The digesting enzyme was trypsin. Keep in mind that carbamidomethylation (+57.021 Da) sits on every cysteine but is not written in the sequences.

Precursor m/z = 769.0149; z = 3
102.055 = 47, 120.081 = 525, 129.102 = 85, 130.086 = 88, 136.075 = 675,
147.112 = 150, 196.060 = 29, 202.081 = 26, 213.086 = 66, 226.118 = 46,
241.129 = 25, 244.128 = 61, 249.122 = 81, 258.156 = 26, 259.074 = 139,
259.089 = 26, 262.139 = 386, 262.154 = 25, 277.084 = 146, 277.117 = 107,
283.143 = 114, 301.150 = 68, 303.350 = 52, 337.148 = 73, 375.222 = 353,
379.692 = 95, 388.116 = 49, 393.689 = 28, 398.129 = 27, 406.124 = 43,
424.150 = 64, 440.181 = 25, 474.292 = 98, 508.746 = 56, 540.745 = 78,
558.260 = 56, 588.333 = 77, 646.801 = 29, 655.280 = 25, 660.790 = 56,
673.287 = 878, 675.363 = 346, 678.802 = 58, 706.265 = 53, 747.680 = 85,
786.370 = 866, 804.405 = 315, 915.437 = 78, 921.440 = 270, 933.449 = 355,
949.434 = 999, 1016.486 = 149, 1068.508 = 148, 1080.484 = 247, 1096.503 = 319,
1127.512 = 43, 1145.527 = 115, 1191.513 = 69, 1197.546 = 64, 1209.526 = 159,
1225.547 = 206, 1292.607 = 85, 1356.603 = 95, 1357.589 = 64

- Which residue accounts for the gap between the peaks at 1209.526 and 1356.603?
  The gap equals 147.077 and corresponds to phenylalanine (F), which has a residue mass of 147.068.

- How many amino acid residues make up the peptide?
  19 residues long.

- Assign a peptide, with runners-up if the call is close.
  TREGNDLYFEM(ox)EESNVLDK
Reliability: secure

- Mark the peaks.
  949.43 is b_8 | 673.29 is b_6 | 786.37 is b_7 | 136.08 is imm Y | 120.08 is imm F | 262.14 is y_2 | 933.45 is y_8 | 375.22 is y_3 | 675.36 is y_6 | 1096.50 is b_9 | 804.41 is y_7 | 921.44 is a_8 | 1080.48 is y_9 | 1225.55 is b_10 | 1209.53 is y_10 | 147.11 is y_1 | 1016.49 is y_9-64 | 1068.51 is a_9 | 277.08 is int EM(ox) | 259.07 is int EM(ox)-18 | 1145.53 is y_10-64 | 277.12 is int FE | 474.29 is y_4 | 1356.60 is y_11 | 130.09 is y_1-17 | 747.68 is precursor-64^3+ | 129.10 is y_1-18 | 249.12 is int FE-28 | 915.44 is y_8-18 | 540.75 is y_9^2+ | 588.33 is y_5 | 337.15 is b_6^2+ | 1191.51 is y_10-18 | 301.15 is int SNV | 1197.55 is a_10 | 424.15 is int FEM(ox) | 244.13 is y_2-18 | 678.80 is y_11^2+ | 508.75 is y_9-64^2+ | 558.26 is b_5 | 388.12 is int EM(ox)E-18 | 102.06 is imm E | 406.12 is int EM(ox)E | 646.80 is y_11-64^2+ | 393.69 is b_7^2+ | 202.08 is int SN | 258.16 is b_2 | 259.09 is int EE | 241.13 is b_2-17 | 655.28 is b_6-18 | 440.18 is int YFE

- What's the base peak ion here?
  m/z 949.434 is assigned as b_8, that is, the first 8 residues (TREGNDLY), charge 1+.